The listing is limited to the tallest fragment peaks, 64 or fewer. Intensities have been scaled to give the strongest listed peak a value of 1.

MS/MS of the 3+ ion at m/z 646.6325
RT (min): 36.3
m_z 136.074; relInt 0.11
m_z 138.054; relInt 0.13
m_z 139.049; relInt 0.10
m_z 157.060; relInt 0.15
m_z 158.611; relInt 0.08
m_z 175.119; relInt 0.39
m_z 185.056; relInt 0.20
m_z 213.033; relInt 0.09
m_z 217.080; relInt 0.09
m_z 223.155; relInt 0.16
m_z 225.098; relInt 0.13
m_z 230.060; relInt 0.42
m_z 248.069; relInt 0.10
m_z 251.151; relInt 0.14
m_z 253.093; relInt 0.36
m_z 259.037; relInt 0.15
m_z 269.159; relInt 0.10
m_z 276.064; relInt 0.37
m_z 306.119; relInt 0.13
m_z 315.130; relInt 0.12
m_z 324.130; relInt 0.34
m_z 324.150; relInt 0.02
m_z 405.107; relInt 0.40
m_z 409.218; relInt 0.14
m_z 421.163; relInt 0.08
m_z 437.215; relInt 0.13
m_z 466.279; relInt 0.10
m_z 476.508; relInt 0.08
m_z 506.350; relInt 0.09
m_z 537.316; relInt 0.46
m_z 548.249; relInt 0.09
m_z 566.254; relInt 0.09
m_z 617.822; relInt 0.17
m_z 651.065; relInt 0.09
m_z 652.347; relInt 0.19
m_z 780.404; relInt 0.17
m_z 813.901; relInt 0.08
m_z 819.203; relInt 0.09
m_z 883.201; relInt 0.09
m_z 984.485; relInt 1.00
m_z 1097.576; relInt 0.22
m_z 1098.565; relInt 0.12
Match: C[Carbamidomethyl]DELADHIGFQDAYKR, probability 0.99
Molecular formula: C83H124N24O28S; Calculated monoisotopic mass: 1936.8738 Da; Intensity explained: 68%; Bond coverage: 10 of 15; Precursor neutral mass: 1936.876 Da; Cleavage: one end was not made by the enzyme; Order not shown by the fragments: C1-D2, L4-D6, G9-F10, Y14-K15
Marked peaks: 984.485 is y8 | 537.316 is y4 | 405.107 is b3 | 175.119 is y1 | 276.064 is b2 | 253.093 is int. DH | 324.130 is int. ADH | 1097.576 is y9 | 652.347 is y5 | 780.404 is y6 | 617.822 is y10^2 | 223.155 is int. HI-CO | 251.151 is int. HI | 437.215 is int. LADH | 225.098 is int. DH-CO | 315.130 is int. QDA | 136.074 is imm Y | 248.069 is a2 | 269.159 is y4^2 | 466.279 is y3 | 421.163 is b7^2

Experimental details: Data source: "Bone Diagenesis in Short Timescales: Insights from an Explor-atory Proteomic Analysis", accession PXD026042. The origin of the sample is Rattus rattus. Recorded for this sample: material: limb bone; extract: acid-insoluble guanidine hydrochloride extract. Peptides were produced with trypsin as the protease. Tandem mass spectra were obtained on Q Exactive HF.